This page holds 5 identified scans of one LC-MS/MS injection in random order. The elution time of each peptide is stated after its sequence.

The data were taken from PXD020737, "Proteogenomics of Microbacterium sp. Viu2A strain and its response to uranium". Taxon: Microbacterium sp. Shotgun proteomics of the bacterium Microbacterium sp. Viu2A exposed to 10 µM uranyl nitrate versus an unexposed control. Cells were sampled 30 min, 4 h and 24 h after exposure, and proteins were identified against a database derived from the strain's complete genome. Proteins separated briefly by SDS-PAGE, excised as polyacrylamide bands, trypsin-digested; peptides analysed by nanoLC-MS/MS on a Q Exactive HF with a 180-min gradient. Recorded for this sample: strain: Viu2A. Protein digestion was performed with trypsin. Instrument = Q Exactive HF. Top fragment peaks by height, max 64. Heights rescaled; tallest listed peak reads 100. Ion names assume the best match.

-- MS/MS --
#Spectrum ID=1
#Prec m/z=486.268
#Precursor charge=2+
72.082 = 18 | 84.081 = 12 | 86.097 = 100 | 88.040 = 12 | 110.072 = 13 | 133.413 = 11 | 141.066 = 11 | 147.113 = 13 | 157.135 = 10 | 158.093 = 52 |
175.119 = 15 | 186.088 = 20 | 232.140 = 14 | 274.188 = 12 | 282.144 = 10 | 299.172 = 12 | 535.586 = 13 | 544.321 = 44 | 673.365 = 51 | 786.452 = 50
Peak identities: 86.097 = imm L/I, 158.093 = a2, 175.119 = y1, 186.088 = b2, 232.140 = y2, 282.144 = b3-NH3, 299.172 = b3, 544.321 = y5, 673.365 = y6, 786.452 = y7
Proposed peptide: NALEAQIGR - firm, 99%
Recorded at 39.6 min

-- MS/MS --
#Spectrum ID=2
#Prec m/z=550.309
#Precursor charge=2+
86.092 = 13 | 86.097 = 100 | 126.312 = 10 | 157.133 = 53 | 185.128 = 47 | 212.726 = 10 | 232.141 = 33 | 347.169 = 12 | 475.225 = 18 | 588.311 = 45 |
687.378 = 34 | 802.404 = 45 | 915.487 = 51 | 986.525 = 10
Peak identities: 86.097 = imm L/I, 157.133 = a2, 185.128 = b2, 232.141 = y2, 347.169 = y3, 475.225 = y4, 588.311 = y5, 687.378 = y6, 802.404 = y7, 915.487 = y8, 986.525 = y9
Proposed peptide: LALDVLQDGR - firm, 99%
Recorded at 75.0 min

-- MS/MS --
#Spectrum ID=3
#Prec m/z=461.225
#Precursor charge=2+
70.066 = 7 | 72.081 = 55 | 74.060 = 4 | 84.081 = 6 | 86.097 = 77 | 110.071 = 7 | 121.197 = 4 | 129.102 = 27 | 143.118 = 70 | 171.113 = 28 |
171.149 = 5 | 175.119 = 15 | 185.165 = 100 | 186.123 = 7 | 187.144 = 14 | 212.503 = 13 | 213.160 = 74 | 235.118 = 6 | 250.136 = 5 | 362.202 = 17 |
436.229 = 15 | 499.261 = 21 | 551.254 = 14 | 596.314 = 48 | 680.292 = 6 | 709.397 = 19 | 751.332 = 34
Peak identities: 72.081 = imm V, 143.118 = a2, 171.113 = b2, 175.119 = y1, 436.229 = y4, 551.254 = y5, 680.292 = y6, 751.332 = y7
Proposed peptide: AVAEDGGFR - firm, 99%
Recorded at 26.6 min

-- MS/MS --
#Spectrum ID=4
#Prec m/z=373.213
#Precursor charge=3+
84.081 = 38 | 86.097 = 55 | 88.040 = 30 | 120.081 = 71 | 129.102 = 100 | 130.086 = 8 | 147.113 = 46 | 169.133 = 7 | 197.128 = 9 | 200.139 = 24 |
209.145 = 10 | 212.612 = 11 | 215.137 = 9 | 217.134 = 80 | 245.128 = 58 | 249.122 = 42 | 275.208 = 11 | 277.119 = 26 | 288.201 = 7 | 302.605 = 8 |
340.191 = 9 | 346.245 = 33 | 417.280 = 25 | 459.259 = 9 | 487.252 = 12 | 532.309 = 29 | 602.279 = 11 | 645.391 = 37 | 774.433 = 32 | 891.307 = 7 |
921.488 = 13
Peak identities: 84.081 = imm K-NH3, 86.097 = imm L/I, 88.040 = imm D, 120.081 = imm F, 129.102 = y1-H2O, 130.086 = y1-NH3, 147.113 = y1, 169.133 = a2, 197.128 = b2, 200.139 = internal-AK, 209.145 = y4 2+, 217.134 = internal-PF-CO, 245.128 = internal-PF, 249.122 = internal-FE-CO, 275.208 = y2, 277.119 = internal-FE, 340.191 = y9 3+, 346.245 = y3, 417.280 = y4, 487.252 = internal-PFEI, 532.309 = y5, 602.279 = internal-PFEID, 645.391 = y6, 774.433 = y7
Proposed peptide: VPFEIDAAKK - firm, 99%
Recorded at 43.6 min

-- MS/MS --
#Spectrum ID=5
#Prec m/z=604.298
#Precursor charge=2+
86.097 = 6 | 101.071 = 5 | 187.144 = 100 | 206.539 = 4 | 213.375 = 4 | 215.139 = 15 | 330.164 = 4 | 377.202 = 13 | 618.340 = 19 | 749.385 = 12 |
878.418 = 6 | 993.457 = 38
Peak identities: 86.097 = imm L/I, 187.144 = a2, 215.139 = b2, 330.164 = b3, 377.202 = y3, 618.340 = y6, 749.385 = y7, 878.418 = y8, 993.457 = y9
Proposed peptide: TLDEMGALTEK - firm, 99%
Recorded at 59.2 min